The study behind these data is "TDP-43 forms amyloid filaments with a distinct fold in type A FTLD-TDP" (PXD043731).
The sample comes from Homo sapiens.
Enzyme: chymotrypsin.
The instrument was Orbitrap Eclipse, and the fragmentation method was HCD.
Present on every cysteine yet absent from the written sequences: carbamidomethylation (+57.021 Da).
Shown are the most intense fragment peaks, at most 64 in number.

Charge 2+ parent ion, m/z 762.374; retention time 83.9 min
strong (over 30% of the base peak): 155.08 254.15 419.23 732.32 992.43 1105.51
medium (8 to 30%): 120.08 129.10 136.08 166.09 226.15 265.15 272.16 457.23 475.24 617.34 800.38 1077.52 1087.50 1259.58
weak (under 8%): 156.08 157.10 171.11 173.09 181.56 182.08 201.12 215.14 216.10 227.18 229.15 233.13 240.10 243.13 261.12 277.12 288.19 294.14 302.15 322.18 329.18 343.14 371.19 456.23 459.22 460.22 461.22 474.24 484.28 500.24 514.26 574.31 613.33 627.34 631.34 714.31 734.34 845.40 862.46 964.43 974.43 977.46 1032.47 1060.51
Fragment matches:
166.09,y1+
265.15,y2+
322.18,y3+
419.23,y4+
459.22,b5+
732.32,b8+
992.43,b10+
1105.51,b11+
1259.58,b13+
714.31,b8-H2O+
974.43,b10-H2O+
1087.50,b11-H2O+
964.43,a10+
1077.52,a11+
129.10,internal GV-CO
155.08,internal PG
157.10,internal GV
233.13,internal PY-CO
254.15,internal PGV
261.12,internal PY
120.08,imm. F
136.08,imm. Y
Candidate sequences:
* KGGSESGEPYIPGVF: 99%
Share of listed intensity explained: 68%
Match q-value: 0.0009